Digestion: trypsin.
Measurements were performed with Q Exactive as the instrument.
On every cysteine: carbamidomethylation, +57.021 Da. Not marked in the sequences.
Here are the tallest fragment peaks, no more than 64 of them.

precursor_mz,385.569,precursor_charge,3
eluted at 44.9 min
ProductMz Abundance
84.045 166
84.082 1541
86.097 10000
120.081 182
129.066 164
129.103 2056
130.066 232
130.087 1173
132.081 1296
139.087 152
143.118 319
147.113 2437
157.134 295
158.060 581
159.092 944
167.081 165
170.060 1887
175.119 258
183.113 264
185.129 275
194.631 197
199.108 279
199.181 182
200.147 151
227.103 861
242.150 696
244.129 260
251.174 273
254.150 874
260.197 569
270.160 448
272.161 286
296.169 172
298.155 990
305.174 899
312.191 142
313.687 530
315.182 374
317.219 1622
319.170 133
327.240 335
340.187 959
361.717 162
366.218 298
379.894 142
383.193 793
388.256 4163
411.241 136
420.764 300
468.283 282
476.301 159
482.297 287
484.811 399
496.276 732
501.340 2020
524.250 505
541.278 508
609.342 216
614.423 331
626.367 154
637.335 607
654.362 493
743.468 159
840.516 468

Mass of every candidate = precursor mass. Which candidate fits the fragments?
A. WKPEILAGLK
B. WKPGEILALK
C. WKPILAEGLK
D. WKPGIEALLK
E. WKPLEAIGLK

Answer: A

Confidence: very high
Ions assigned: 147.11 y1; 260.20 y2; 317.22 y3; 388.26 y4; 194.63 y4^2; 501.34 y5; 251.17 y5^2; 614.42 y6; 743.47 y7; 840.52 y8; 420.76 y8^2; 484.81 y9^2; 315.18 b2; 541.28 b4; 654.36 b5; 129.10 y1-18; 130.09 y1-17; 476.30 y9-17^2; 298.16 b2-17; 524.25 b4-17; 637.34 b5-17; 319.17 b5-17^2; 626.37 a5; 379.89 parent-17^3; 129.07 int(AG); 157.13 int(LA-28); 185.13 int(LA); 199.11 int(PE-28); 227.10 int(PE); 242.15 int(LAG); 340.19 int(PEI); 468.28 int(KPEI); 84.05 immonium E-18; 84.08 immonium K-17; 86.10 immonium L/I; 159.09 immonium W